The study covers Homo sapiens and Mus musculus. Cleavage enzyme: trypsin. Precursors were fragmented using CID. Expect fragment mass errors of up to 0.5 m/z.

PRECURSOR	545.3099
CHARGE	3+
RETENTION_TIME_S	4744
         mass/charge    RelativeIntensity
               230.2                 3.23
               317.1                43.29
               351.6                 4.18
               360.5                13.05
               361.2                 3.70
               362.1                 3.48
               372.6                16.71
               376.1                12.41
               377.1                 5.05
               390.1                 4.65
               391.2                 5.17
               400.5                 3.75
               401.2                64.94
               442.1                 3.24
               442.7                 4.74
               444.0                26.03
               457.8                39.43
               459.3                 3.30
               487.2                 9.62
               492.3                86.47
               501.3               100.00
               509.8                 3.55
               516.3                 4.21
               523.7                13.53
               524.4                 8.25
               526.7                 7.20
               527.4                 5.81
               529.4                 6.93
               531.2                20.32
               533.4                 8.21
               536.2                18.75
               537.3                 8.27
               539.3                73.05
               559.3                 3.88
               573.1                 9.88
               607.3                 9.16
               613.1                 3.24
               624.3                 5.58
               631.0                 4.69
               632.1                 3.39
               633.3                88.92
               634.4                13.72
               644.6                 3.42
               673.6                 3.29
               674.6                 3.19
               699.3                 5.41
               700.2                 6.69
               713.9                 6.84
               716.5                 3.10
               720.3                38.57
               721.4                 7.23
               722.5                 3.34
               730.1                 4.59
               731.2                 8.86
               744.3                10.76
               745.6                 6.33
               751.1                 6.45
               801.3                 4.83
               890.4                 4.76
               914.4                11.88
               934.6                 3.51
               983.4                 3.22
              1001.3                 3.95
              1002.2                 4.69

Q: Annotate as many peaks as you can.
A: y1 = 376.1; y2 = 536.2; y3 = 633.3; y3^2 = 317.1; y4 = 720.3; y4^2 = 360.5; y6 = 890.4; b3 = 607.3; b4 = 744.3; b4^2 = 372.6; b5 = 801.3; b5^2 = 401.2; b6 = 914.4; b6^2 = 457.8; b7^2 = 501.3; b7-H2O = 983.4; b7-H2O^2 = 492.3; parent-H2O^3 = 539.3; y2 iso1 = 537.3; y3 iso1 = 634.4; y4 iso1 = 721.4

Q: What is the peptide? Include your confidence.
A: (+229.16)-LTYHGLSPC(+57.02)K(+229.16)
Reliability: near certain, 99%

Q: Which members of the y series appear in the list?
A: y1, y2, y3, y4 and y6.

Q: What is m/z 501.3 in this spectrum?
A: m/z 501.3, ion b7^2, the first 7 residues (LTYHGLS), charge 2+.

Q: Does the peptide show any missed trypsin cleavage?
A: The peptide contains none.